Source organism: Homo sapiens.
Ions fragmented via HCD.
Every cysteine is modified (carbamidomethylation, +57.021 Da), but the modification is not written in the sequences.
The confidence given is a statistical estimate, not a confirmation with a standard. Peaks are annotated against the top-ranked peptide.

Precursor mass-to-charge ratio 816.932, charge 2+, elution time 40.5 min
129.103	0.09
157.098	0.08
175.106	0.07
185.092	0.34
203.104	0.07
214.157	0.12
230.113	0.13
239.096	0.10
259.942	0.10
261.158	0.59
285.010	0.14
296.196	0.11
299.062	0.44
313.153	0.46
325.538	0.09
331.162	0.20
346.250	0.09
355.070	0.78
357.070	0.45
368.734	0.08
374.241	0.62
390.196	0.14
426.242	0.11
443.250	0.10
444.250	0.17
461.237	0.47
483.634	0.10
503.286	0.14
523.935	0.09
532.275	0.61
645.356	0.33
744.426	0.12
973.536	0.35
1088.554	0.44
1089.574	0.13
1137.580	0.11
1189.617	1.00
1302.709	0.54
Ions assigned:
ion	m/z
y2	261.16
y3	390.20
y4	461.24
y5	532.28
y6	645.36
y7	744.43
y9	973.54
y10	1088.55
y11	1189.62
y12	1302.71
b2	203.10
b3	331.16
b4	444.25
y1-H2O	129.10
b2-H2O	185.09
b3-H2O	313.15
b4-H2O	426.24
a2	175.11
internal TQ	230.11
Best match: TTQLTDTQVLAAENK (99%)
Mods: none
Formula: C68H117N19O27
Calculated mass: 1631.8366 Da
From protein: Melanoma-associated antigen D2 (MAGED2, Q9UNF1)